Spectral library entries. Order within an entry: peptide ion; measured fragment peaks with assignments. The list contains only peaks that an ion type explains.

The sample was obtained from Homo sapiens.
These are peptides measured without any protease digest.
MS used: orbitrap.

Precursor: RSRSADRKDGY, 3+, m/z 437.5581
136.08 78 Imm-Y
182.08 26 y1
239.10 11 y2
400.24 19 b3
431.55 19 p-H2O^3
482.23 12 y4
638.33 23 y5
656.31 11 b6-NH3
673.33 52 b6
940.51 13 b8-NH3
1054.54 17 b9-H2O
1055.53 23 b9-NH3
1072.56 155 b9
1112.56 17 b10-NH3
1310.66 999 p
Confidence in the match: very high, 99%

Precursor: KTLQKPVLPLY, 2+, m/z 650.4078
101.07 92 Imm-Q
136.08 507 Imm-Y
182.08 410 y1
295.17 257 y2
310.21 168 int PVL
392.22 835 y3
438.31 159 int KPVL
471.29 90 b4
599.39 282 b5
795.52 131 b7
880.60 142 a8
891.57 127 b8-NH3
908.59 999 b8
977.65 302 a9
1005.65 236 b9
1090.73 184 a10
1118.75 133 b10
Confidence in the match: very high, 99%

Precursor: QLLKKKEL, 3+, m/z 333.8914
84.05 111 Imm-E-H2O
84.08 224 Imm-K-NH3
86.10 999 Imm-L/I
101.07 24 a1
102.06 59 Imm-E
132.10 103 y1
224.14 34 b2-H2O
243.13 34 y2-H2O
257.20 27 int KK
389.24 20 y3
434.79 36 b7^2
517.34 32 y4
645.43 37 y5
722.50 34 b6-NH3
758.52 36 y6
851.54 30 b7-NH3
Confidence in the match: very high, 99%